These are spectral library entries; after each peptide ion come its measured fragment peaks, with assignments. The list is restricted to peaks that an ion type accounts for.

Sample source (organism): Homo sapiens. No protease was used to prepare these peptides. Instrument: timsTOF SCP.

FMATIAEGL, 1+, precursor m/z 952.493
251.124 76 "a2+"
258.114 59 "int. AEG"
268.170 114 "int. ATI-H2O"
279.119 210 "b2+"
286.179 88 "int. ATI"
300.160 69 "y3-H2O+"
314.177 59 "int. IAE"
318.167 117 "y3+"
350.157 381 "b3+"
357.217 95 "int. ATIA"
371.199 133 "y4-H2O+"
389.208 138 "y4+"
415.227 135 "int. TIAE"
417.222 172 "int. MATI"
423.211 152 "a4+"
433.193 1000 "b4-H2O+"
451.203 770 "b4+"
536.291 321 "a5+"
546.277 826 "b5-H2O+"
564.285 416 "b5+"
607.334 101 "a6+"
617.311 754 "b6-H2O+"
635.325 300 "b6+"
656.360 111 "y7-H2O+"
746.357 270 "b7-H2O+"
803.378 157 "b8-H2O+"
821.396 67 "b8+"
Confidence: very high